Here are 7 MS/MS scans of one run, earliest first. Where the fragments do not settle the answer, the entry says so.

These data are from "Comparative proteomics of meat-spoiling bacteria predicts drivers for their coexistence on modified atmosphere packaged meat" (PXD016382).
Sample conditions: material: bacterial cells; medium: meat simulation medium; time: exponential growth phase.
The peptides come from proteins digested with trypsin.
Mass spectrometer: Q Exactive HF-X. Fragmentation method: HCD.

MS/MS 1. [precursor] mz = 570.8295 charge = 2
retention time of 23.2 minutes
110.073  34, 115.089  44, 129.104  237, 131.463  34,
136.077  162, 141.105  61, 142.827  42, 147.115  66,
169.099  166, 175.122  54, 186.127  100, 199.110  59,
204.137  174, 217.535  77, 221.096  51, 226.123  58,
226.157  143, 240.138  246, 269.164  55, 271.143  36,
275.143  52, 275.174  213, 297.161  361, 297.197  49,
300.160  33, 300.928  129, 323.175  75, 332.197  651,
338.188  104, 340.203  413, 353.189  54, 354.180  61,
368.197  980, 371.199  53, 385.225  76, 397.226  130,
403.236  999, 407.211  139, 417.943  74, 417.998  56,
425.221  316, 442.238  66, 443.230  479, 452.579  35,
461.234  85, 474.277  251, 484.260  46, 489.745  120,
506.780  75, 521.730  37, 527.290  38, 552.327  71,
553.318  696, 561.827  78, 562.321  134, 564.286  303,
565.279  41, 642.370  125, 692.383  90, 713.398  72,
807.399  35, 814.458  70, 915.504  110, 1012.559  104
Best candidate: KPTTAAPAAGAGK
Certainty: 99%
Close rivals: none in contention
Monoisotopic mass: 1139.6299 Da; Share of listed intensity explained: 57%; Measured neutral mass: 1139.644 Da; Stretches of unproven order: A6-P7
Peaks accounted for: y1-H2O at 129.104; y1 at 147.115; y2-H2O at 186.127; y2 at 204.137; b2 at 226.157; internal AAP at 240.138; internal AAGA at 271.143; y3 at 275.174; internal PAAG at 297.161; internal PTT at 300.160; y4 at 332.197; internal PAAGA at 368.197; internal PTTA at 371.199; y5 at 403.236; internal PAAGAG at 425.221; internal PTTAA at 442.238; y6 at 474.277; y12(2+) at 506.780; b6-H2O at 552.327; precursor-H2O(2+) at 561.827; precursor-NH3(2+) at 562.321; y8 at 642.370; y9 at 713.398; y10 at 814.458; y11 at 915.504; y12 at 1012.559

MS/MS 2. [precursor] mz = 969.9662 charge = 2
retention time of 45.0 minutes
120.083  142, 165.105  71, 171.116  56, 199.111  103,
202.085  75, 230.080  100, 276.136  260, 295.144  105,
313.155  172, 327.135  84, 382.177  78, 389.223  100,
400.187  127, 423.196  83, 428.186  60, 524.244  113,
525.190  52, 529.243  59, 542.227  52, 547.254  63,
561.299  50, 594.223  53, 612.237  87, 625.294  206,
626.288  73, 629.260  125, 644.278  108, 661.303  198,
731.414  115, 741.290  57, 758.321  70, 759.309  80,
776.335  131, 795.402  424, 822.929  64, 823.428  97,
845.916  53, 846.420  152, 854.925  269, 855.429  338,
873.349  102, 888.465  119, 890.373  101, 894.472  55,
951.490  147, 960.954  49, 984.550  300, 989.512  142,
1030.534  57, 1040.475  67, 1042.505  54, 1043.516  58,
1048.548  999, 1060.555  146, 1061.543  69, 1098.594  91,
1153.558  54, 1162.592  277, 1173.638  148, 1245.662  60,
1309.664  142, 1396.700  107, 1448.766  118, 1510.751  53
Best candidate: NDPTNSFNPGVGLTTM[+15.9949]EK via the M+1 peak
Certainty: 99%
Close rivals: none in contention
Monoisotopic mass: 1936.8837 Da; Share of listed intensity explained: 76%; Measured neutral mass: 1937.918 Da (M+1 peak); Stretches of unproven order: N1-D2, G12-L13, M16-K18
Peaks accounted for: F immonium at 120.083; internal GL at 171.116; internal PT at 199.111; a2 at 202.085; b2 at 230.080; internal PTN-H2O at 295.144; internal PTN at 313.155; b3 at 327.135; a4 at 400.187; y3 at 423.196; b4 at 428.186; y4 at 524.244; b5 at 542.227; internal PTNSF at 547.254; y5-CH4SO at 561.299; b6-NH3 at 612.237; y5 at 625.294; b6 at 629.260; internal PTNSFN at 661.303; b7-H2O at 758.321; b7-NH3 at 759.309; b7 at 776.335; y7 at 795.402; y16-CH4SO(2+) at 822.929; y16-CH4SO(2+) iso1 at 823.428; y16-H2O(2+) at 845.916; y16-H2O(2+) iso1 at 846.420; y16(2+) at 854.925; y16(2+) iso1 at 855.429; b8-NH3 at 873.349; b8 at 890.373; y8 at 894.472; y9 at 951.490; precursor-NH3(2+) at 960.954; y10-CH4SO at 984.550; y10-H2O at 1030.534; y10 at 1048.548; y11-CH4SO at 1098.594; y11 at 1162.592; y12-CH4SO at 1245.662; y12 at 1309.664; y13 at 1396.700; y14 at 1510.751

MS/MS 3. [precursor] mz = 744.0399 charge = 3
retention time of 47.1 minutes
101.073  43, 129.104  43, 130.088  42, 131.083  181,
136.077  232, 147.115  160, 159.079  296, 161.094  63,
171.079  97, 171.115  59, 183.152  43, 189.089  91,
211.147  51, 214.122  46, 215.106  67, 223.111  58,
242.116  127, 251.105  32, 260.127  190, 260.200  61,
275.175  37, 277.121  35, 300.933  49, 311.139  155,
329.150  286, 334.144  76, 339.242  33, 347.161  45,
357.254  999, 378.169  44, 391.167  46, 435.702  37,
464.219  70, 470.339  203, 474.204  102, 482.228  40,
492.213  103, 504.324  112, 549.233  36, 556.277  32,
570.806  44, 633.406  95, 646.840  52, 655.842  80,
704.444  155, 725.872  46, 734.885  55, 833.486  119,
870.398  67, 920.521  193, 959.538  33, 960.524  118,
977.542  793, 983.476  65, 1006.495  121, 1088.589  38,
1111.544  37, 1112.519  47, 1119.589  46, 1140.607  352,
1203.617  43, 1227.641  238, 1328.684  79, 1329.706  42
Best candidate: YQGAGHNAAIQIGSQDDPFIK
Certainty: 80%
Close rivals: other (20%)
Measured neutral mass: 2229.098 Da
Peaks accounted for: Q immonium at 101.073; y1-H2O at 129.104; y1-NH3 at 130.088; Y immonium at 136.077; y1 at 147.115; y2 at 260.200; b9(2+) at 435.702; y4 at 504.324; b11(2+) at 556.277; b9 at 870.398; b10 at 983.476; y9 at 1006.495; b11 at 1111.544; y10 at 1119.589

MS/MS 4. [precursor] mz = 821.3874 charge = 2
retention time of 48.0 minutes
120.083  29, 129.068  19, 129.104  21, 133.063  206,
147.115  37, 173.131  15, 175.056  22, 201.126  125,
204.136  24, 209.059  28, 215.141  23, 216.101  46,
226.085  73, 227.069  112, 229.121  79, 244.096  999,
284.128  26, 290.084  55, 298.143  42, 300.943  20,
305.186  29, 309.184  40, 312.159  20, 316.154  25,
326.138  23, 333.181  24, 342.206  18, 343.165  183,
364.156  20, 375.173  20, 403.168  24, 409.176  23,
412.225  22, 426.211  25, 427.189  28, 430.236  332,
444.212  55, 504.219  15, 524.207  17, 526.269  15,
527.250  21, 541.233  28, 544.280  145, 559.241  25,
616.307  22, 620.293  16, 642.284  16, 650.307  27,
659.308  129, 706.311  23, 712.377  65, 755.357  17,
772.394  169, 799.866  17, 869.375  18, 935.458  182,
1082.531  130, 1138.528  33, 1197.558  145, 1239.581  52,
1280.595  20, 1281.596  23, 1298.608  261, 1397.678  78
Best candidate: DQVTDFYLDNPGEK via the M+1 peak
Certainty: 99%
Close rivals: none in contention
Monoisotopic mass: 1639.7366 Da; Share of listed intensity explained: 80%; Measured neutral mass: 1640.760 Da (M+1 peak); Stretches of unproven order: D1-Q2, G12-E13
Peaks accounted for: F immonium at 120.083; y1-H2O at 129.104; y1 at 147.115; internal VT-CO at 173.131; internal VT at 201.126; a2 at 216.101; b2-H2O at 226.085; b2-NH3 at 227.069; internal LD at 229.121; b2 at 244.096; internal PGE at 284.128; y3-NH3 at 316.154; b3-NH3 at 326.138; y3 at 333.181; b3 at 343.165; internal TDF at 364.156; y4-H2O at 412.225; b4-NH3 at 427.189; y4 at 430.236; b4 at 444.212; y5-H2O at 526.269; y5-NH3 at 527.250; b5-H2O at 541.233; y5 at 544.280; b5 at 559.241; y6-NH3 at 642.284; y6 at 659.308; b6 at 706.311; y7 at 772.394; b7 at 869.375; y8 at 935.458; y9 at 1082.531; y10 at 1197.558; y11-H2O at 1280.595; y11-H2O iso1 at 1281.596; y11 at 1298.608; y12 at 1397.678

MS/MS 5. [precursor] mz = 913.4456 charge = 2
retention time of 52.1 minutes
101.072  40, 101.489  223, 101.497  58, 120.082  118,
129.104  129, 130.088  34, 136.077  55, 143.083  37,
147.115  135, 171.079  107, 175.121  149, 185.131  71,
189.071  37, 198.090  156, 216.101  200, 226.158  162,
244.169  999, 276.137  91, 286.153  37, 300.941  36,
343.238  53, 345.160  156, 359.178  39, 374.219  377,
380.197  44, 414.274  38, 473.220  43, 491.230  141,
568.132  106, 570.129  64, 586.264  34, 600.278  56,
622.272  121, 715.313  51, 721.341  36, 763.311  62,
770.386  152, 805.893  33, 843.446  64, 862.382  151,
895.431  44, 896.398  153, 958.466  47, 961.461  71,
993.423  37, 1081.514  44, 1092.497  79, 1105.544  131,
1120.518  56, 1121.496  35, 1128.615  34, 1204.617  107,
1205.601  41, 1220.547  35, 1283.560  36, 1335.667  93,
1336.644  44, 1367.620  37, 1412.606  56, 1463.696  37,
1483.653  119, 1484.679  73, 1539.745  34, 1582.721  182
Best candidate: [+57.0215]-GTFQMVFDHYEAVPK
Certainty: 70%
Close rivals: other (30%)
Measured neutral mass: 1824.877 Da
Peaks accounted for: Q immonium at 101.072; F immonium at 120.082; y1-H2O at 129.104; y1-NH3 at 130.088; Y immonium at 136.077; y1 at 147.115; b2-H2O at 198.090; b2 at 216.101; y2-H2O at 226.158; y2 at 244.169; internal FQ at 276.137; y3 at 343.238; b3-H2O at 345.160; internal QMV at 359.178; y4 at 414.274; b4-H2O at 473.220; b4 at 491.230; b5 at 622.272; b6 at 721.341; y13(2+) at 805.893; y7 at 843.446; y8 at 958.466; y9 at 1105.544; y10 at 1204.617; b10 at 1283.560; y11 at 1335.667; b11 at 1412.606; y12 at 1463.696; b12 at 1483.653; b13 at 1582.721

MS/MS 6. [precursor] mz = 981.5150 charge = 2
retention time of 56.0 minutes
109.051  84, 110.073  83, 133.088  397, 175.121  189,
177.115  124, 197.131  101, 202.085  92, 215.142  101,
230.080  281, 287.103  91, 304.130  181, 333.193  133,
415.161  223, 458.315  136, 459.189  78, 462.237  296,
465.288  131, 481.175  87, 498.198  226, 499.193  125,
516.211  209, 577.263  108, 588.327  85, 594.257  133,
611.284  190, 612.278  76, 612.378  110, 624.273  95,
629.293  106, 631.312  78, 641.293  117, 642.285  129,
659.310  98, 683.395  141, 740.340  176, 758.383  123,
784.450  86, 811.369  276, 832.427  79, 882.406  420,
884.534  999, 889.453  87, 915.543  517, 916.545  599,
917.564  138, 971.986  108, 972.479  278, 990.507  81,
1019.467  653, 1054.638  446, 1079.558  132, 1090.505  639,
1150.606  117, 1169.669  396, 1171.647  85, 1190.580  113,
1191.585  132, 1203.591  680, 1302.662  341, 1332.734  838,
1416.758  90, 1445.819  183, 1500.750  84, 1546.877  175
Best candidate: NDGQTIYDGLPTEVALVR via the M+1 peak
Certainty: 99%
Close rivals: none in contention
Monoisotopic mass: 1959.9902 Da; Share of listed intensity explained: 35%; Measured neutral mass: 1961.015 Da (M+1 peak); Stretches of unproven order: N1-D2, G9-L10, P11-V14, A15-V17
Peaks accounted for: y1 at 175.121; a2 at 202.085; b2 at 230.080; b3 at 287.103; b4 at 415.161; y4 at 458.315; b5-H2O at 498.198; b5 at 516.211; b6-H2O at 611.284; b6-NH3 at 612.278; b6 at 629.293; y8 at 884.534; y10 at 1054.638; y11 at 1169.669; y12 at 1332.734; y13 at 1445.819; y14 at 1546.877

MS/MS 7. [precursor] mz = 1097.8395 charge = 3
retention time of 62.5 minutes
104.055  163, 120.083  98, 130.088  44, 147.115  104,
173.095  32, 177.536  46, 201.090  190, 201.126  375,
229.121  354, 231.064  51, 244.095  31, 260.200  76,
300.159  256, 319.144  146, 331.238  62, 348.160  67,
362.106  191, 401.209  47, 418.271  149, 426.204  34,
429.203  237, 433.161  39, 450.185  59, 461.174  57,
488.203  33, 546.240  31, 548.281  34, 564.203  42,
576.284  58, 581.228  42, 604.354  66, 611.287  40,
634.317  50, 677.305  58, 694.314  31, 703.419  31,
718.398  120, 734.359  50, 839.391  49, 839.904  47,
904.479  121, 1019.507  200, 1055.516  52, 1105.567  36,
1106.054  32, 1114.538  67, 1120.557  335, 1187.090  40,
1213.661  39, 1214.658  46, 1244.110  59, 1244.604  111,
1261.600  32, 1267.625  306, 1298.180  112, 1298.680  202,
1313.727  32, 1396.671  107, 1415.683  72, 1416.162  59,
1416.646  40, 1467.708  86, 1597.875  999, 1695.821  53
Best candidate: DDMVDQVDYVSN[+0.9840]VSNPLHFPSMYQDFVK via the M+1 peak
Certainty: 25%
Close rivals: DDMVDQ[+0.9840]VDYVSNVSNPLHFPSMYQDFVK via the M+1 peak (20%); DDMVDQVDYVSNVSN[+0.9840]PLHFPSMYQDFVK via the M+1 peak (10%); other (45%)
Measured neutral mass: 3290.497 Da (M+1 peak)
Peaks accounted for (top candidate): M immonium at 104.055; F immonium at 120.083; y1-NH3 at 130.088; y1 at 147.115; b2 at 231.064; b3 at 362.106; b4 at 461.174; y9 at 1114.538; y21(2+) at 1244.604; y10 at 1261.600; y24(2+) at 1415.683